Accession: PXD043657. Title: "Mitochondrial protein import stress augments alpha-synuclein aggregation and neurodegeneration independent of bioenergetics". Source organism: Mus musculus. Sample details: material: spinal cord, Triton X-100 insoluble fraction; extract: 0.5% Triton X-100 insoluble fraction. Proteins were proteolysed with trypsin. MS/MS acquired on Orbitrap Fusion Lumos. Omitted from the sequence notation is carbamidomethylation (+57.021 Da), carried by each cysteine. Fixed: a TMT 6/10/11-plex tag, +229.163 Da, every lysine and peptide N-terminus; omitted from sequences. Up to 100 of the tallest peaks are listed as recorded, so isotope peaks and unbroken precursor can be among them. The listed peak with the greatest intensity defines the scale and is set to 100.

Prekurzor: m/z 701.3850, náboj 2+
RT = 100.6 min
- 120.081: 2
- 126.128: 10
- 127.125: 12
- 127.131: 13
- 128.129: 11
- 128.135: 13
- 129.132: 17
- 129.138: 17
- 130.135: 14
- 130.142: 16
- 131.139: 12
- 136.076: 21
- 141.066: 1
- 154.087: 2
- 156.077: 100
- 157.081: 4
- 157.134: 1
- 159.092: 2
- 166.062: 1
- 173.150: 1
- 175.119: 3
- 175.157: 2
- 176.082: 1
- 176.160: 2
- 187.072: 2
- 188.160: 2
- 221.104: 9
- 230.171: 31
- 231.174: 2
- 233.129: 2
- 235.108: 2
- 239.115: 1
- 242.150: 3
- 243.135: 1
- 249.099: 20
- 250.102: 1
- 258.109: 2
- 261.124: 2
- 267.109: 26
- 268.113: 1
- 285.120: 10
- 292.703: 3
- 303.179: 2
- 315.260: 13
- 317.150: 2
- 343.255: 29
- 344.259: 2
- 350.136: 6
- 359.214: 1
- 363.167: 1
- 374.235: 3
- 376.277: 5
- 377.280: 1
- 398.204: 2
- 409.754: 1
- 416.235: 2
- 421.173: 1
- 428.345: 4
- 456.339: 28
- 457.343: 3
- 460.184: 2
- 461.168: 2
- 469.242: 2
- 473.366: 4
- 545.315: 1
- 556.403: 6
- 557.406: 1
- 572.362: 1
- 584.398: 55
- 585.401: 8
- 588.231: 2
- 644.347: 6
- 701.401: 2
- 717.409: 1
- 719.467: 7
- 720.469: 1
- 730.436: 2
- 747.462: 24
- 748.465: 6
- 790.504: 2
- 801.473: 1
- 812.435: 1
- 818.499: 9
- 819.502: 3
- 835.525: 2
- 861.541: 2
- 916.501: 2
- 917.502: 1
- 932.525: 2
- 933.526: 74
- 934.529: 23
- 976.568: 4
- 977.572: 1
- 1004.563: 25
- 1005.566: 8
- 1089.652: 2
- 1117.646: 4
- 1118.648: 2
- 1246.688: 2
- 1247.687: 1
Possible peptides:
1. LLQYADALEH, probability 0.99
Modifications: only the fixed ones
Formula: C61[13C]4H101N14[15N]O19
Monoisotopic mass: 1400.7503 Da
Matched intensity: 87%
Species: Mus musculus
Measured neutral mass: 1400.755 Da
Cleavage: one end was not made by the enzyme
Order not fixed by the main ion series: none
Assigned peaks: 126.128 -> reporter, 127.125 -> reporter, 127.131 -> reporter, 128.129 -> reporter, 128.135 -> reporter, 129.132 -> reporter, 129.138 -> reporter, 130.135 -> reporter, 130.142 -> reporter, 131.139 -> reporter, 136.076 -> immonium Y, 156.077 -> y1, 157.081 -> y1 isotope, 187.072 -> internal-AD, 230.171 -> tag ion, 231.174 -> tag ion isotope, 235.108 -> internal-YA, 242.150 -> internal-LQ, 243.135 -> internal-LE, 258.109 -> internal-ADA, 267.109 -> y2-H2O, 268.113 -> y2-H2O isotope, 285.120 -> y2, 315.260 -> a1, 343.255 -> b1, 344.259 -> b1 isotope, 350.136 -> internal-YAD, 363.167 -> internal-QYA, 398.204 -> y3, 421.173 -> internal-YADA, 428.345 -> a2, 456.339 -> b2, 457.343 -> b2 isotope, 469.242 -> y4, 556.403 -> a3, 557.406 -> a3 isotope, 584.398 -> b3, 585.401 -> b3 isotope, 719.467 -> a4, 720.469 -> a4 isotope, 730.436 -> b4-NH3, 747.462 -> b4, 748.465 -> b4 isotope, 790.504 -> a5, 801.473 -> b5-NH3, 818.499 -> b5, 819.502 -> b5 isotope, 916.501 -> b6-NH3, 917.502 -> b6-NH3 isotope, 933.526 -> b6, 934.529 -> b6 isotope, 976.568 -> a7, 977.572 -> a7 isotope, 1004.563 -> b7, 1005.566 -> b7 isotope, 1089.652 -> a8, 1117.646 -> b8, 1118.648 -> b8 isotope, 1246.688 -> b9, 1247.687 -> b9 isotope